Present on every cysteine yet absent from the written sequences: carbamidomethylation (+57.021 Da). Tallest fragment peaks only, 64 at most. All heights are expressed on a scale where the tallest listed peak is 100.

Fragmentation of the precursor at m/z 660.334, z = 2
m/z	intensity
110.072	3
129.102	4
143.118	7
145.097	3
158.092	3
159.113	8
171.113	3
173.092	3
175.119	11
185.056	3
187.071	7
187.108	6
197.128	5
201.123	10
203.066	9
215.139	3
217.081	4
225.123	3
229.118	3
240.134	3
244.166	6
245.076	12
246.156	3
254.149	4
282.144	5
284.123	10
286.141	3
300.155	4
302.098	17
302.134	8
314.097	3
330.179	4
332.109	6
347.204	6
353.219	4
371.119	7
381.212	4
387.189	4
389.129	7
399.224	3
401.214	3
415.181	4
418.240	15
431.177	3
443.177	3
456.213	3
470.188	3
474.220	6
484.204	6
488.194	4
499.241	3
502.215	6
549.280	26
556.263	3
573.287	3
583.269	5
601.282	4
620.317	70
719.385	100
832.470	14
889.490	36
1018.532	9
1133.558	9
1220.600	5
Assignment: VSDEGIVAMATAR
Estimated probability: 99%
Theoretical neutral mass: 1318.6551 Da | Share of listed intensity explained: 83% | Cleavages seen: 12 of 12 | Neutral mass: 1318.653 Da | Stretches of unproven order: none
Interpreted peaks:
int GI-CO: 143.118
int AT-CO: 145.097
y1-NH3: 158.092
a2: 159.113
int GI: 171.113
int AT: 173.092
y1: 175.119
int SD-H2O: 185.056
int EG: 187.071
b2: 187.108
int SD: 203.066
int DE-CO: 217.081
int DE: 245.076
y2: 246.156
int EGI-H2O: 282.144
b3-H2O: 284.123
int EGI: 300.155
int DEG: 302.098
b3: 302.134
int SDE-H2O: 314.097
y3-NH3: 330.179
int SDE: 332.109
y3: 347.204
int SDEG: 389.129
int EGIV: 399.224
y4-NH3: 401.214
int DEGI: 415.181
y4: 418.240
b4: 431.177
b5-H2O: 470.188
b5: 488.194
y5: 549.280
a6: 573.287
b6-H2O: 583.269
b6: 601.282
y6: 620.317
y7: 719.385
y8: 832.470
y9: 889.490
y10: 1018.532
y11: 1133.558
y12: 1220.600

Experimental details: The analysed material came from Homo sapiens. Fragmentation was carried out by HCD.